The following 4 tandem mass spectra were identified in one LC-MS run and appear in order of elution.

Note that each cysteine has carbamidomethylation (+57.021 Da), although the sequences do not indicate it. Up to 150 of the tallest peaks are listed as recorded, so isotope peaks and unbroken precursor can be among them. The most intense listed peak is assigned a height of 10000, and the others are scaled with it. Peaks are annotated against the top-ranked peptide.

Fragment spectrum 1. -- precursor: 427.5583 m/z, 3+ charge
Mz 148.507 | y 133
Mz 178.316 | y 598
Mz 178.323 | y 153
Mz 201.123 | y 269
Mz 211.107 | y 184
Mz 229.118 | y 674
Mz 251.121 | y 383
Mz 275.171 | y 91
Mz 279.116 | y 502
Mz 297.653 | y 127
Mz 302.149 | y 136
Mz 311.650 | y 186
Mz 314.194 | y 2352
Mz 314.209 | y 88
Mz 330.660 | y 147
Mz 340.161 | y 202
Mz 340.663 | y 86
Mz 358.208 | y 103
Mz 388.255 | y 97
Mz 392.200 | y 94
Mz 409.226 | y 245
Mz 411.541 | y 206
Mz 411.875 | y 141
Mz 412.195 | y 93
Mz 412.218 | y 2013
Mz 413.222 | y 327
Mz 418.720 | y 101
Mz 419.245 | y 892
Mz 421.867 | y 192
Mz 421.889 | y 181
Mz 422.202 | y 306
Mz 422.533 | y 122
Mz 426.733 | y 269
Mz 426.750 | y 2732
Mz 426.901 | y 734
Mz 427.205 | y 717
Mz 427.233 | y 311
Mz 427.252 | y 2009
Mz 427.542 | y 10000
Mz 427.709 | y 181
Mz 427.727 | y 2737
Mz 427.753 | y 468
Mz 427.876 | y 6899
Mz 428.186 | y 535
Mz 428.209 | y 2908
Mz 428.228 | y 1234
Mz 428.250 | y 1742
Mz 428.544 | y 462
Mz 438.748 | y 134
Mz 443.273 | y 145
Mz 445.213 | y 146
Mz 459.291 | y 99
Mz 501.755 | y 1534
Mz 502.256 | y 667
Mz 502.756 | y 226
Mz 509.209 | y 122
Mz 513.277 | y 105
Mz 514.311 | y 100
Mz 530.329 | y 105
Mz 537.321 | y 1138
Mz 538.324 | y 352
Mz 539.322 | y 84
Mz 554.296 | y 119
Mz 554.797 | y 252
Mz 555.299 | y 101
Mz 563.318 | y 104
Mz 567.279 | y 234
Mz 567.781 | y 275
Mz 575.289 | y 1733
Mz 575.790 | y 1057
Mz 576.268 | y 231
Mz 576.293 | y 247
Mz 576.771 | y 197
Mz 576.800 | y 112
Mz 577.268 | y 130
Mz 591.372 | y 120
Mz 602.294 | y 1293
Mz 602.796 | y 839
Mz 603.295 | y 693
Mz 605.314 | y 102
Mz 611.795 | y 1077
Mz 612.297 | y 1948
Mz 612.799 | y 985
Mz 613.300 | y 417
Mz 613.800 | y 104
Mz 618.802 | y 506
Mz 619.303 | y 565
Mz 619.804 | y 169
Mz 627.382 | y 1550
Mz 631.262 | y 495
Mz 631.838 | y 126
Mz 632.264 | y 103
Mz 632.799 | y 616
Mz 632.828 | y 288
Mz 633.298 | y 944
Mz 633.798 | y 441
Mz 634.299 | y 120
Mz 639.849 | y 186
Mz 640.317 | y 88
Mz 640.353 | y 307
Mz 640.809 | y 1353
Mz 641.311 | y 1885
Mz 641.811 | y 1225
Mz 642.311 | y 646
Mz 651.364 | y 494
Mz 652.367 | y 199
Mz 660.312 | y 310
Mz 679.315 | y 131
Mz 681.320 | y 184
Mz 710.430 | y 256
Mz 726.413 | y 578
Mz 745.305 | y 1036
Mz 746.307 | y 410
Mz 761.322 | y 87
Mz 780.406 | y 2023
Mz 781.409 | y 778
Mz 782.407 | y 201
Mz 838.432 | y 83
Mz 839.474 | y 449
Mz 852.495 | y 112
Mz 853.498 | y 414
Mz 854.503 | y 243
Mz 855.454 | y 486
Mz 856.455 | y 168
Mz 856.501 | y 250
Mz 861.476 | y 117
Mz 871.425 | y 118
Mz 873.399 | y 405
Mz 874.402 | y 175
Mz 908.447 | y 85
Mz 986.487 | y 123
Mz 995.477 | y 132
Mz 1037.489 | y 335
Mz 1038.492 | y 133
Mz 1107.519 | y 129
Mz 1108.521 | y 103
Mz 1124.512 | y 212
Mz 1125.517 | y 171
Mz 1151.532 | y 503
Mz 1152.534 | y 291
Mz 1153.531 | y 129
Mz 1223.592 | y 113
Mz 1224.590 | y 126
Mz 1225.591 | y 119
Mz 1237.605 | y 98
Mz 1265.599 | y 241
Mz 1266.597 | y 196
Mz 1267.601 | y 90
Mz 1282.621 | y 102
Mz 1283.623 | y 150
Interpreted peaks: y8++ 438.748; y11++ +GFE 605.314; b11++ 567.781; c4 422.202; c7 +GTT 681.320; c9 +NI 908.447; c10 +S 995.477; z8+H 861.476
Best match: AGFEGTTNISRK
How sure: 0.90
Formula: C54H89N17O19
Theoretical neutral mass: 1279.6521 Da
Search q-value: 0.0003
Observed mass: 1279.653 Da

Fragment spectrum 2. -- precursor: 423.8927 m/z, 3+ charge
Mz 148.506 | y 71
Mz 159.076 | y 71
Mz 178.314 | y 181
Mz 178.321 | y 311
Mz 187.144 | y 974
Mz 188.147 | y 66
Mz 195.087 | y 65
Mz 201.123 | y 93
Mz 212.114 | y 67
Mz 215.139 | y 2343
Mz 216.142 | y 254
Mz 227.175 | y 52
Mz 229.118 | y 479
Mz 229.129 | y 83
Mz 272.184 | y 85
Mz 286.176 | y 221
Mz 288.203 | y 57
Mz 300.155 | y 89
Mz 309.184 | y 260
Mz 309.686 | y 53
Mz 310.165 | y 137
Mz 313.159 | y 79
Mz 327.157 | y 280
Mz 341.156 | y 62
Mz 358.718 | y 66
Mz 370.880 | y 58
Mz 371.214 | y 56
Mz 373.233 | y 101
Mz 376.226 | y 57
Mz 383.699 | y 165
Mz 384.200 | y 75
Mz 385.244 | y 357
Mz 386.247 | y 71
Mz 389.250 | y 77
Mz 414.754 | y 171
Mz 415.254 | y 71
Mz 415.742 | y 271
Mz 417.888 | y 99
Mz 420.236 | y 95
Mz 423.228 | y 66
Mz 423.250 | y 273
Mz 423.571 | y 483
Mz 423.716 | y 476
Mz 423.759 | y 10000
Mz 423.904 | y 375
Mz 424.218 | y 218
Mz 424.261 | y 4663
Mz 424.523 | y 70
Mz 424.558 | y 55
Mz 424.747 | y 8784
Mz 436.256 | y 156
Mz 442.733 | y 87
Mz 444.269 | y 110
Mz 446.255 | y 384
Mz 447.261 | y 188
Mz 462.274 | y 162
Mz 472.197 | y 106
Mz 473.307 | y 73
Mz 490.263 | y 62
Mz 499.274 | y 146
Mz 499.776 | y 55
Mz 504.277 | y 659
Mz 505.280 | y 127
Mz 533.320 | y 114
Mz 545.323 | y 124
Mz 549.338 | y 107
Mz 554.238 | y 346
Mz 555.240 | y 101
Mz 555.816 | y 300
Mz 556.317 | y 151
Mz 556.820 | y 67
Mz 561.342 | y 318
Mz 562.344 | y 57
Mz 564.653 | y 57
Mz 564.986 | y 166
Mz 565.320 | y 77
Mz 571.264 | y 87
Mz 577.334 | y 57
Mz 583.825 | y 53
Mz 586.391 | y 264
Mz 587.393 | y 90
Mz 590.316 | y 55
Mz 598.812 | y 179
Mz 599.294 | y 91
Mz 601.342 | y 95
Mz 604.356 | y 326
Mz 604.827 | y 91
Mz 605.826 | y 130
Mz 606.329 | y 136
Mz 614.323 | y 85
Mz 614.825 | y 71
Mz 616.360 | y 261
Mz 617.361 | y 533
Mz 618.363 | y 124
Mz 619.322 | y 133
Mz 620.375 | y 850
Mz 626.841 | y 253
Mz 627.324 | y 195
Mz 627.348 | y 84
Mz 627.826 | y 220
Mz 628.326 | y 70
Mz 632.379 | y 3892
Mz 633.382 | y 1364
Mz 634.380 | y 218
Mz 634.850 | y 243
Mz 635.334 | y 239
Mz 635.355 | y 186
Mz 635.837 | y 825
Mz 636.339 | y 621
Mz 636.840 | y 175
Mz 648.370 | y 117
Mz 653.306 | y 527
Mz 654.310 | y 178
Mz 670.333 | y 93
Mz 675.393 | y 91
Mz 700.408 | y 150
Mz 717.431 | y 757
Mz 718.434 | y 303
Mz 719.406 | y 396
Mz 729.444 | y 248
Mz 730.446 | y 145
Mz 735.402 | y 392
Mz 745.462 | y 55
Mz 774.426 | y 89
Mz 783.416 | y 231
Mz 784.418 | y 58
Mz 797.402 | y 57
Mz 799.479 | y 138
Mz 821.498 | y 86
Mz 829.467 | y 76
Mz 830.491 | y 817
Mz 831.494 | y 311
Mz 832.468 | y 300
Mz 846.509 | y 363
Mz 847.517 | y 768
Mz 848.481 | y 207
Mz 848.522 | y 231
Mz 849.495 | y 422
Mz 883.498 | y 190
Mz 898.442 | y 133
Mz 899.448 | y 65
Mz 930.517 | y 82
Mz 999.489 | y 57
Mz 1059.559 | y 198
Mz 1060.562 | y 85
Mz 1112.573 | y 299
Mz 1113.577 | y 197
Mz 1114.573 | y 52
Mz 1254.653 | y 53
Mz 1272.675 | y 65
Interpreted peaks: y2 +LR 288.203; y3 +T 389.250; y4 +D 504.277; y5 +I 617.361; y5++ 309.184; y6++ +V 358.718; z2 +LR 272.184; z3 +T 373.233; z5 +ID 601.342; z6 +V 700.408; z7 +V 799.479; z8 +M 930.517; z9 +E 1059.559; z10++ +H 598.812; b2 +GH 195.087; b5 +EMV 554.238; b6 +V 653.306; b6++ 327.157; b7++ +I 383.699; c2 +GH 212.114; c3 +E 341.156; c4 +M 472.197; c5 +V 571.264; c6 +V 670.333; c7 +I 783.416; c8 +D 898.442; c9 +T 999.489; c10 +L 1112.573; z9+H 1060.562; prec-H2O+++ 417.888; prec++ 635.334; y5++ isotope 309.686; b7++ isotope 384.200; y4 isotope 505.280; b5 isotope 555.240; y5 isotope 618.363; b6 isotope 654.310; c7 isotope 784.418; c8 isotope 899.448; c10 isotope 1113.577; c10 2nd isotope 1114.573
Best match: GHEMVVIDTLR
How sure: 0.99
Formula: C54H92N16O17S
Theoretical neutral mass: 1268.6547 Da
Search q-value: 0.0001
Observed mass: 1268.656 Da
Probable co-eluting peptide: TLAVALMK/2 at m/z 423.76, with b2 215.139; b3 286.176; b4 385.244; y4 462.274; y5 561.342; y6 632.379; y7 745.462

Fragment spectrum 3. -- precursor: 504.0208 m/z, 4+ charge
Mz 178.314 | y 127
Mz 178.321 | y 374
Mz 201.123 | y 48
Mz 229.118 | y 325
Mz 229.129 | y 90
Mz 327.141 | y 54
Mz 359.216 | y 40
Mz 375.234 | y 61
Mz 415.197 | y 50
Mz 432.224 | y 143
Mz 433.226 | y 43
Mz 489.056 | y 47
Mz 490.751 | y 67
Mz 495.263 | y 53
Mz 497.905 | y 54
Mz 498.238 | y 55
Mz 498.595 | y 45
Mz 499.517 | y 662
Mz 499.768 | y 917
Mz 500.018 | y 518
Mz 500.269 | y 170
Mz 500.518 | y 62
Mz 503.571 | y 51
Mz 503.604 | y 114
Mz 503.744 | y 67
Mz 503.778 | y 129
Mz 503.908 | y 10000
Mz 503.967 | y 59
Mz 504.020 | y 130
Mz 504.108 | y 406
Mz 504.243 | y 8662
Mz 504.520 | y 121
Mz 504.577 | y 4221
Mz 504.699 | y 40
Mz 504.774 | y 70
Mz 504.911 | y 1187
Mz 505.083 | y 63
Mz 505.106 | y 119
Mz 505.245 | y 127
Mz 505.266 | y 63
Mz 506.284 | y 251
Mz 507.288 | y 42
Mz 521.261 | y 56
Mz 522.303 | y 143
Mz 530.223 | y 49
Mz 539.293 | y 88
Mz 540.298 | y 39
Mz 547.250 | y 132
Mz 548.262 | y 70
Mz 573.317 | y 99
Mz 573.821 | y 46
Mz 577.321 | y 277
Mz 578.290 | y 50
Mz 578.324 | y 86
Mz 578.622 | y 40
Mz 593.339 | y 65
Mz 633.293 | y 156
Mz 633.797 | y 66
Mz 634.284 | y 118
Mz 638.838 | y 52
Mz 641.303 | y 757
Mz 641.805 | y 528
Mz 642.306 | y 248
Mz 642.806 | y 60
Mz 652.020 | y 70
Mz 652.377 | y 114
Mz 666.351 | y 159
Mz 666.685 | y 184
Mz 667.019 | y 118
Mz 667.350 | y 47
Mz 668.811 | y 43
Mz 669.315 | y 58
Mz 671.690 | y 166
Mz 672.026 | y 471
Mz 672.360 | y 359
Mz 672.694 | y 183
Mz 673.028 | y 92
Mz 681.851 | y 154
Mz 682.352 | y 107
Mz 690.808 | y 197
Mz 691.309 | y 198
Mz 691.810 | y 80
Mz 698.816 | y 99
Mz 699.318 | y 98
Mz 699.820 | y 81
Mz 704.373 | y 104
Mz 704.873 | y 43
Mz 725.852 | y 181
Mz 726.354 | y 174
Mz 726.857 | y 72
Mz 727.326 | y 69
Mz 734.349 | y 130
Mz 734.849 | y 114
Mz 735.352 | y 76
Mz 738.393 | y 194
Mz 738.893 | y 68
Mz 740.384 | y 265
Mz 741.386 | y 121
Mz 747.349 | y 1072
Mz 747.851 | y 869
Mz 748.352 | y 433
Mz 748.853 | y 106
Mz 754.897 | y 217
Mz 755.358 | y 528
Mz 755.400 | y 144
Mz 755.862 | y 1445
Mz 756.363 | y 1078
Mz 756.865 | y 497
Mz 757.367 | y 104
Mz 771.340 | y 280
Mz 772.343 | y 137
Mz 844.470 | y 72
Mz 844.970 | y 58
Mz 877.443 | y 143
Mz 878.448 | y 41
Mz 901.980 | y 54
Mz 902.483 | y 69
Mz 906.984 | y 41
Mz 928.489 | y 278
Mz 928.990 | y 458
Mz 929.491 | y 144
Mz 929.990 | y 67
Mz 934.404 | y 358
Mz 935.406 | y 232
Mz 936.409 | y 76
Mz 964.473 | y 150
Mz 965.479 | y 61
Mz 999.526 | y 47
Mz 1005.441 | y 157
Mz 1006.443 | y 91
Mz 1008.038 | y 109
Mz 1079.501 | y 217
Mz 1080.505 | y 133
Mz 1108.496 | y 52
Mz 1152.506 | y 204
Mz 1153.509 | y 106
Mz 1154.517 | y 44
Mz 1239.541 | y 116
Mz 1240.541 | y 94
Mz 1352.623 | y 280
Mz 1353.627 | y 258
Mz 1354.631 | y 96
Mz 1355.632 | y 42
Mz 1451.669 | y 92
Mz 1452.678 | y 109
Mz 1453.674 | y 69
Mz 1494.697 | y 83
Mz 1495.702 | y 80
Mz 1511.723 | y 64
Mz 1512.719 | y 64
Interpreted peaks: y4 522.303; z4 506.284; z13++ 681.851; z14++ +L 738.393; z16++ +VI 844.470; z17++ +D 901.980; b11++ 573.317; b12++ +M 638.838; c3 +HGD 327.141; c5 +VI 539.293; c14++ 704.373; c15++ +T 754.897; c18++ +SIF 928.489; prec-H2O++++ 499.517; prec-NH3++++ 499.768; prec++++ 504.020; prec+++ 671.690; prec-NH3++++ isotope 500.018; prec-NH3++++ 2nd isotope 500.269; prec-NH3++++ 3rd isotope 500.518; z4 isotope 507.288; c5 isotope 540.298; b11++ isotope 573.821; z13++ isotope 682.352; c14++ isotope 704.873; z14++ isotope 738.893; c15++ isotope 755.400; z16++ isotope 844.970; z17++ isotope 902.483; c18++ isotope 928.990; c18++ 2nd isotope 929.491; c18++ 3rd isotope 929.990
Best match: HGDVILKPLDGMGGTSIFR
How sure: 0.99
Formula: C89H145N25O26S
Theoretical neutral mass: 2012.0513 Da
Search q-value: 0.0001
Observed mass: 2012.054 Da
Probable co-eluting peptide: LDWDSHYAFSLR/3 at m/z 503.91, with b2 229.118; y3 375.234; b3 415.197; b4 530.223; y5 593.339

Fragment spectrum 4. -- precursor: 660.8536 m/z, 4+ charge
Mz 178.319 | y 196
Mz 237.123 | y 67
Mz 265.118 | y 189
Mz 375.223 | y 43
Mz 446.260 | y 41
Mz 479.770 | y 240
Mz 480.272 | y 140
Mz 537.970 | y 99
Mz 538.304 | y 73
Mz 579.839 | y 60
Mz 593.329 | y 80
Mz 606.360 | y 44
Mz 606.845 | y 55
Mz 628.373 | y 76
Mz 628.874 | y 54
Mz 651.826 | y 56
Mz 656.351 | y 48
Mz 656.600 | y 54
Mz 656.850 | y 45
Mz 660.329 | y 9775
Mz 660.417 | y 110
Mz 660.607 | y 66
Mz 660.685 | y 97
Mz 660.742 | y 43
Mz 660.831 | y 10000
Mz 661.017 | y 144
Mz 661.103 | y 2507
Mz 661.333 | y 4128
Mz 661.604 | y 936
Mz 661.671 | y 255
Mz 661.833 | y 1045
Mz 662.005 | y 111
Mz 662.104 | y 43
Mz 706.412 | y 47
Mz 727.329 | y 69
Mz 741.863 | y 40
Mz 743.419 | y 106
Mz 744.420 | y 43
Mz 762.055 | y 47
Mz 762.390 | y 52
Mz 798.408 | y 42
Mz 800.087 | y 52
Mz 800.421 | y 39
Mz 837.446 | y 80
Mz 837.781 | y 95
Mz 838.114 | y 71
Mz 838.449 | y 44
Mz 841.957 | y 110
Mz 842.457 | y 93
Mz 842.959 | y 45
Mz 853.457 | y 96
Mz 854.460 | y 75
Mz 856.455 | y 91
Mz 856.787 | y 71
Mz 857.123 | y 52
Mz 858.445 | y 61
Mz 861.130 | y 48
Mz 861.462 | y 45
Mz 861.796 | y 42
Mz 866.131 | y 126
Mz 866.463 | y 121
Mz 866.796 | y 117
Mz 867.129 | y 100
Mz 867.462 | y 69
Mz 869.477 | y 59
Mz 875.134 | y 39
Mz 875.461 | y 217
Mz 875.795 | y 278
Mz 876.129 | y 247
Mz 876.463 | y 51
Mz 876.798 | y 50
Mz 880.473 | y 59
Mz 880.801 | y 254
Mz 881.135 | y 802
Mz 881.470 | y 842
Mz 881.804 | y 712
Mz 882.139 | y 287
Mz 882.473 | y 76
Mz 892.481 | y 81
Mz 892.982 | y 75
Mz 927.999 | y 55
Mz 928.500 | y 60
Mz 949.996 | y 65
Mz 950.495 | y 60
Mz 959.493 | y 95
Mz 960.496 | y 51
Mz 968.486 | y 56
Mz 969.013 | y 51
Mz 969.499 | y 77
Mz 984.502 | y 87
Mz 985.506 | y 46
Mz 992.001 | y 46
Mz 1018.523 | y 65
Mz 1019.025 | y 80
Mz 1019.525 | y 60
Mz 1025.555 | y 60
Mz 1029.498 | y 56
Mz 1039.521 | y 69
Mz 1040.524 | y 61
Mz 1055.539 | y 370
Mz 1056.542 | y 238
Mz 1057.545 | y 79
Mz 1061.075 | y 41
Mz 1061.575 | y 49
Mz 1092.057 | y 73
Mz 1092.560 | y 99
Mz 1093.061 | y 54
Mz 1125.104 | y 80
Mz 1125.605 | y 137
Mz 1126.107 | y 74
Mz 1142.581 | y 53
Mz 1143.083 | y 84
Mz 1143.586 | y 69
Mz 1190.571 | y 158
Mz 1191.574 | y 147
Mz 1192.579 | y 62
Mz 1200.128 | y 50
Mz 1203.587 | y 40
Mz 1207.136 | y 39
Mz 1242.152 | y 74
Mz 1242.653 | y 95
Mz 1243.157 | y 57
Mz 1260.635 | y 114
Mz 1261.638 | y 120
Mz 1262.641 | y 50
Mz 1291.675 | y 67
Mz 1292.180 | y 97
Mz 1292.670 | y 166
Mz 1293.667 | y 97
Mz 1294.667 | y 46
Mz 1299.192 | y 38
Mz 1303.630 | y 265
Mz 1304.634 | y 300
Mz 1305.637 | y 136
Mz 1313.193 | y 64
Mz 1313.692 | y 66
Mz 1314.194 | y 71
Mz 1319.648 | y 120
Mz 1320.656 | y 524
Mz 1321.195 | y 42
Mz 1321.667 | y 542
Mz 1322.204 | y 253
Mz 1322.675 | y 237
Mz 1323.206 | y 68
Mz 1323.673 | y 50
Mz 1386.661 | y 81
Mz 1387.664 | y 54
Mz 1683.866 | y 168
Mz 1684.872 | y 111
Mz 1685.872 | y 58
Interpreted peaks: y10++ 579.839; y14+++ 537.970; z8++ 479.770; z11++ +LIA 628.373; z15++ 841.957; z16++ +T 892.481; z17++ +D 949.996; z18++ +H 1018.523; z19++ +F 1092.057; z20++ +T 1142.581; z22+++ +LL 837.446; z23+++ +G 856.455; b10 1029.498; b14++ 741.863; b15++ +I 798.408; c6 606.360; c7 +H 743.419; c8 +D 858.445; c9 +T 959.493; c13 1386.661; c16 +LIA 1683.866; c18++ +RP 969.013; c19++ +L 1025.555; c20++ +A 1061.075; c21++ +Q 1125.104; c23++ +YA 1242.152; prec-H2O++++ 656.351; prec-NH3++++ 656.600; prec+++ 880.801; z8++ isotope 480.272; y14+++ isotope 538.304; z11++ isotope 628.874; prec-NH3++++ isotope 656.850; c7 isotope 744.420; z22+++ isotope 837.781; z22+++ 2nd isotope 838.114; z22+++ 3rd isotope 838.449; z15++ isotope 842.457; z15++ 2nd isotope 842.959; z23+++ isotope 856.787; z23+++ 2nd isotope 857.123; z16++ isotope 892.982; z17++ isotope 950.495; c9 isotope 960.496; z18++ isotope 1019.025; z18++ 2nd isotope 1019.525; c20++ isotope 1061.575; z19++ isotope 1092.560; z19++ 2nd isotope 1093.061; c21++ isotope 1125.605; c21++ 2nd isotope 1126.107; z20++ isotope 1143.083; z20++ 2nd isotope 1143.586; c23++ isotope 1242.653; c23++ 2nd isotope 1243.157; c13 isotope 1387.664; c16 isotope 1684.872; c16 2nd isotope 1685.872
Best match: GGLLTFHDTSPQDLIARPLAQYAR
How sure: 0.99
Formula: C118H186N34O35
Theoretical neutral mass: 2639.3820 Da
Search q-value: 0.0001
Observed mass: 2639.385 Da
Probable co-eluting peptide: TYADYLFADLK/2 at m/z 660.33, with b2 265.118; y3 375.223; y4 446.260; y5 593.329; y6 706.412; b6 727.329; y7 869.477; y8 984.502; y9 1055.539

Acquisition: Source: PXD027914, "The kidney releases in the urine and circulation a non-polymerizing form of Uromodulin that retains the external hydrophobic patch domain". Recorded for this sample: organism: Homo sapiens; method: Orbitrap Fusion Lumos, trypsin digest, EThcD. Peptides were produced with trypsin as the protease. Fragmented using EThcD.